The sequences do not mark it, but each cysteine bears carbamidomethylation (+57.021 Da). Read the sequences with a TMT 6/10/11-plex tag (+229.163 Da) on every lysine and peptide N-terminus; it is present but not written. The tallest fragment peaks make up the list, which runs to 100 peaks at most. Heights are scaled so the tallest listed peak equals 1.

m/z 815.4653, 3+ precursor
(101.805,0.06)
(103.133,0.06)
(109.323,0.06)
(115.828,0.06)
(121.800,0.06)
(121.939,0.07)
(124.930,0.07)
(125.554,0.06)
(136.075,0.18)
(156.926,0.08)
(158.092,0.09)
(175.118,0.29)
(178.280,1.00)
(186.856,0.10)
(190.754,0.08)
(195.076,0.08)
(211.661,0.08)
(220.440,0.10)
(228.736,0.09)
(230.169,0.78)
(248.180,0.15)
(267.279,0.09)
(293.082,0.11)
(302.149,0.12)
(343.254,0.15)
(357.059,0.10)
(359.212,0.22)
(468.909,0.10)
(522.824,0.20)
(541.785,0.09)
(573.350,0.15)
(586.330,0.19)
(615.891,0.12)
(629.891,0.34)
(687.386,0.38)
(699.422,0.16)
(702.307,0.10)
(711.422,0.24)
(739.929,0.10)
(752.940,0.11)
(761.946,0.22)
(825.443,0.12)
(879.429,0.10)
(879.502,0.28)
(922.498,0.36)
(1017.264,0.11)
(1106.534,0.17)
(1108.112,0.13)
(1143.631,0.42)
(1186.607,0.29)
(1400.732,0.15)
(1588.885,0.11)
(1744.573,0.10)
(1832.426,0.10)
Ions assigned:
175.118	y1
825.443	y7
922.498	y8
1186.607	y10
1400.732	y12
879.502	y13^2
343.254	b1
687.386	b4
522.824	b5^2
573.350	b6^2
629.891	b7^2
711.422	b8^2
761.946	b9^2
158.092	y1-NH3
752.940	b9-H2O^2
136.075	immonium Y
230.169	cleaved tag
Matches:
1. IQTDKTIYTPSSTVLYR - secure, 99%
Elemental formula: C105[13C]8H184N24[15N]2O33
Monoisotopic mass: 2443.3728 Da
Error: +0.5 ppm
Intensity explained: 46%
Protein match: Complement C3 (C3, A0A8C0NYP3)
Position in protein: 181-197
Specificity: one end was not made by the enzyme
Residues whose order the peaks leave open: Q2-D4, S11-Y16

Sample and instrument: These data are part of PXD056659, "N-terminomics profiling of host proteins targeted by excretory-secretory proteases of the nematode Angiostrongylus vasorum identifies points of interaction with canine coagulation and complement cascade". Species in the dataset: Canis lupus familiaris and Angiostrongylus vasorum. Conditions of this sample: material: plasma (citrate); health: healthy; tmt channels: Angiostrongylus vasorum ESP-treated and PBS control, 5 dogs each; extract: post-polymer N-terminal peptides (TAILS). The digestion used trypsin. Instrument: Orbitrap Fusion Lumos, HCD.